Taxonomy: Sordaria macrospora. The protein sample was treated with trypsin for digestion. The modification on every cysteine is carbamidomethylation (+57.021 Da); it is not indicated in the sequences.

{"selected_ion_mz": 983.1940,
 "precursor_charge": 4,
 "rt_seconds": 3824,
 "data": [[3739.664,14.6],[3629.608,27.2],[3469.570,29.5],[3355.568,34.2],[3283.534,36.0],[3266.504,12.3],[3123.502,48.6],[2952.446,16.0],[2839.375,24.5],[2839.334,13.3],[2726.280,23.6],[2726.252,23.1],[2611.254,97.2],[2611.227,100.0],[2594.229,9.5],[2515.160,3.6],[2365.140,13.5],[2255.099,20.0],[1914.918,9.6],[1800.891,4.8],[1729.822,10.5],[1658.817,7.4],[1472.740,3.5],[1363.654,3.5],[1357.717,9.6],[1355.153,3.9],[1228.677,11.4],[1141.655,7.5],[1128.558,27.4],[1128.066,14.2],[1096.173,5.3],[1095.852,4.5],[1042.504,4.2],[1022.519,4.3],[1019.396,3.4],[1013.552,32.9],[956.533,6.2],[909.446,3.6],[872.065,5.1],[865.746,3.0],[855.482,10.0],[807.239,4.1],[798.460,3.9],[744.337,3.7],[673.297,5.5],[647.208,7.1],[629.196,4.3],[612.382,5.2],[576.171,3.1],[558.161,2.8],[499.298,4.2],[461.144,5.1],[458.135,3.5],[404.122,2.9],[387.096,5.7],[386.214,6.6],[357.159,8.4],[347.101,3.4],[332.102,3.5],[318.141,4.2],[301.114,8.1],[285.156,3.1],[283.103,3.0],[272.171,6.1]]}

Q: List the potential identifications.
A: GDQCDACGNLLDPMQPDKNAAGEDESKGTGWLINPR, probability 99%

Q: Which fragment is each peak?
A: y2 at 272.17; b3-H2O at 283.10; internal GNL at 285.16; b3 at 301.11; internal CGN at 332.10; internal CDA at 347.10; internal PMQ at 357.16; y3 at 386.21; internal DQC at 404.12; b4 at 461.14; y4 at 499.30; b5-H2O at 558.16; b5 at 576.17; y5 at 612.38; b6-H2O at 629.20; b6 at 647.21; y6 at 798.46; b7 at 807.24; y7 at 855.48; y8 at 956.53; y9 at 1013.55; y21++ at 1128.07; y21++ 13C at 1128.56; y10 at 1141.66; y11 at 1228.68; y12 at 1357.72; y25++ at 1363.65; y13 at 1472.74; y15 at 1658.82; y17 at 1800.89; y18 at 1914.92; y21 at 2255.10; y22-H2O at 2365.14; y24-NH3 at 2594.23; y24 at 2611.25; y25 at 2726.28; y26 at 2839.38; y27 at 2952.45; y29 at 3123.50; y30-NH3 at 3266.50; y30 at 3283.53; y33 at 3629.61; y34-H2O at 3739.66

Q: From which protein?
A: methionine--tRNA ligase (SMACR_05195, A0A8S8ZUZ7), residues 168 to 203.

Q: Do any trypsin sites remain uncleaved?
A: Yes, 2: after K18 and K27.

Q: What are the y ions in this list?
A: y2, y3, y4, y5, y6, y7, y8, y9, y10, y11, y12, y13, y15, y17, y18, y21, y24, y25, y26, y27, y29, y30 and y33.

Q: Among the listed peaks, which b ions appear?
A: b3, b4, b5, b6 and b7.